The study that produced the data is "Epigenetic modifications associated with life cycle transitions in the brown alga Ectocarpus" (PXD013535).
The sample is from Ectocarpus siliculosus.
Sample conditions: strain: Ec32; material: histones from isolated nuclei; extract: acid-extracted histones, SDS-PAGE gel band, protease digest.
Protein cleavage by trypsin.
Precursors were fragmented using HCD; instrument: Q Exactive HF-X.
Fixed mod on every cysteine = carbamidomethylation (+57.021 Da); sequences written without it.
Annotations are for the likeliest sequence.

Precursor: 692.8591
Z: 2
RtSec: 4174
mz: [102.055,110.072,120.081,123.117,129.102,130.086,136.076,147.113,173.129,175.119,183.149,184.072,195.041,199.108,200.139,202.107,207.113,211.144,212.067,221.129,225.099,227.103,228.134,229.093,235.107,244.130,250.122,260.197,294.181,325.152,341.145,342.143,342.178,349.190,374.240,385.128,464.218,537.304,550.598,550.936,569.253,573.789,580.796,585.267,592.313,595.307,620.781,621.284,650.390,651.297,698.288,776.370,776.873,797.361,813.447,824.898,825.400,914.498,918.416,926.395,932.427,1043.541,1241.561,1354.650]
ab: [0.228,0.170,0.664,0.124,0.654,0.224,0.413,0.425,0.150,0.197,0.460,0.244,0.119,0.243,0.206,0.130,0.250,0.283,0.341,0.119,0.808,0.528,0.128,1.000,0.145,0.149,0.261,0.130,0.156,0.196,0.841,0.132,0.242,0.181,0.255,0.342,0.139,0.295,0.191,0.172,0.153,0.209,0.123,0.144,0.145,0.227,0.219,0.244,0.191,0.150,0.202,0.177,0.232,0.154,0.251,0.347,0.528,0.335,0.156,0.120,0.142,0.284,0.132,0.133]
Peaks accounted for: 102.055 immonium E, 129.102 y1-18, 130.086 y1-17, 136.076 immonium Y, 147.113 y1, 212.067 b2-17, 229.093 b2, 260.197 y2, 325.152 b3-17, 342.178 b3, 374.240 y3, 537.304 y4, 650.390 y5, 813.447 y6, 914.498 y7, 1043.541 y8
Assignment: NNLETYLYNLK
Reliability: near certain
Error: +0.2 ppm | Intensity explained: 32% | Measured neutral mass: 1383.704 Da